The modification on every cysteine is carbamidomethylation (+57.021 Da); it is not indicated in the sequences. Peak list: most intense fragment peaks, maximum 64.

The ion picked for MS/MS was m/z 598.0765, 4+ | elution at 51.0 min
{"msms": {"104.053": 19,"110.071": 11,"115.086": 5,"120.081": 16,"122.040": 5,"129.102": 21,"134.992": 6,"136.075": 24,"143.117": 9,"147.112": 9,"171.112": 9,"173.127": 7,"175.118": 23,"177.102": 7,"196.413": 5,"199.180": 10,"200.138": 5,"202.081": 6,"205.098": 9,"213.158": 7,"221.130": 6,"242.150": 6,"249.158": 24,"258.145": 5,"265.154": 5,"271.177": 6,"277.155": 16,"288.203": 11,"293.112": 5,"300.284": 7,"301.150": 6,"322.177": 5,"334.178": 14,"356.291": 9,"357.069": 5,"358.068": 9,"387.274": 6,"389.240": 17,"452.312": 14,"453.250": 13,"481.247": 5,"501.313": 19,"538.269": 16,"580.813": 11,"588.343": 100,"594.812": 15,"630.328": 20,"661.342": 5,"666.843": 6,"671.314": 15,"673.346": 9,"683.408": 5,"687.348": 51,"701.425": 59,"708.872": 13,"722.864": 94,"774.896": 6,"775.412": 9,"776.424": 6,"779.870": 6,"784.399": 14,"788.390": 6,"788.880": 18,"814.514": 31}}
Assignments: [(175.118, "y1 +R"), (288.203, "y2 +I"), (387.274, "y3 +V"), (501.313, "y4 +N"), (588.343, "y5 +S"), (701.425, "y6 +I"), (814.514, "y7 +L"), (171.112, "b2 +LG"), (258.145, "b3 +S"), (671.314, "b6 +EFH"), (784.399, "b7 +I"), (538.269, "b10 2+ +PHG"), (594.812, "b11 2+ +L"), (630.328, "b12 2+ +A"), (687.348, "b13 2+ +N"), (722.864, "b14 2+ +A"), (788.390, "b15 2+ +M"), (271.177, "y2-NH3"), (779.870, "b15-NH3 2+"), (143.117, "a2"), (202.081, "int SN"), (213.158, "int VI"), (242.150, "int GLA"), (301.150, "int SNV"), (104.053, "Imm-M"), (110.071, "Imm-H"), (120.081, "Imm-F")]
Proposed peptide: LGSEFHIPHGLANAMLISNVIR
How sure: very strong, 99%
Molecular formula: C107H173N31O29S; Monoisotopic mass: 2388.2736 Da; Error: +1.4 ppm; Explained intensity: 62%; Bond coverage: 16 of 21; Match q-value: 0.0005; Observed mass: 2388.277 Da; Order not shown by the fragments: L1-G2, E4-H6, P8-G10

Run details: Digestion: trypsin. Instrument = Q Exactive HF-X.